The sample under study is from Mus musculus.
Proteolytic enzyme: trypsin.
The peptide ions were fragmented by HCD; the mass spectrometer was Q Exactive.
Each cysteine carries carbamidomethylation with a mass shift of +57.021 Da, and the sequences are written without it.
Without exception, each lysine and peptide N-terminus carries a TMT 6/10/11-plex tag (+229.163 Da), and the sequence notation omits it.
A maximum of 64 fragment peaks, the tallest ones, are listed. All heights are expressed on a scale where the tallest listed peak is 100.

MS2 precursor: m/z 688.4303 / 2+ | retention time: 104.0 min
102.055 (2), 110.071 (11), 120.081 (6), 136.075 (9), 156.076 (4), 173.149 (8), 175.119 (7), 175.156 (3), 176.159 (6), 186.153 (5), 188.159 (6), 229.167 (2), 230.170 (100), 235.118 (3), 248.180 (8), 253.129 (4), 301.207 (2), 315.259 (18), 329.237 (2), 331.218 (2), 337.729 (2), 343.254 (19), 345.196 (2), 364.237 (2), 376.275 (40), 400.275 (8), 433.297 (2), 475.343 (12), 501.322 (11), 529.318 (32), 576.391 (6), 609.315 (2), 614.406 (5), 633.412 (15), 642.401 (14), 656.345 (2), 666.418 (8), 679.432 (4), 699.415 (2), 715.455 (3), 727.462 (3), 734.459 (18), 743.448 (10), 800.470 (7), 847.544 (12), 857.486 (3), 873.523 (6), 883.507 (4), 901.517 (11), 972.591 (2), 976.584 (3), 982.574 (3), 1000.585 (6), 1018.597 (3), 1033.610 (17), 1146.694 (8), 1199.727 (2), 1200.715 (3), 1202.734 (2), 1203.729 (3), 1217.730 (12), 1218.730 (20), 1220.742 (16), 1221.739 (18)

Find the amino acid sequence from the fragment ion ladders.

The precursor at m/z 688.4303 with charge 2+ has a neutral mass of 1374.846 Da.

In the y series, reading runs from the C-terminus and begins at water plus a proton (19.018):
y1 376.275: +357.257 = K(+229.16)
y2 475.343: +99.068 = V
y3 576.391: +101.048 = T
y4 633.412: +57.021 = G
y5 734.459: +101.047 = T
y6 847.544: +113.085 = L/I
y7 976.584: +129.040 = E
y8 1033.610: +57.026 = G
From: last y ion; to: whole peptide (MH+); difference: 342.24 = L/I with the terminal +229.16

The b series goes from the N-terminus, and its starting value is a proton (1.007):
b1 343.254: +342.247 = L/I with the terminal +229.16
b2 400.275: +57.021 = G
b3 529.318: +129.043 = E
b4 642.401: +113.083 = L/I
b5 743.448: +101.047 = T
b6 800.470: +57.022 = G
b7 901.517: +101.047 = T
b8 1000.585: +99.068 = V
Last b -> MH+ - H2O (whole peptide): 357.26 = K(+229.16)

Matched peptide: LGELTGTVK. Calculated mass: 1374.849 Da. The ladders do not distinguish L from I.

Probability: 99%
Assignments: 376.28 is y1, 475.34 is y2, 576.39 is y3, 633.41 is y4, 734.46 is y5, 847.54 is y6, 976.58 is y7, 1033.61 is y8, 343.25 is b1, 400.28 is b2, 529.32 is b3, 642.40 is b4, 743.45 is b5, 800.47 is b6, 901.52 is b7, 1000.59 is b8, 883.51 is b7-H2O, 982.57 is b8-H2O, 315.26 is a1, 501.32 is a3, 614.41 is a4, 715.46 is a5, 873.52 is a7, 972.59 is a8, 102.06 is imm(E), 230.17 is tag ion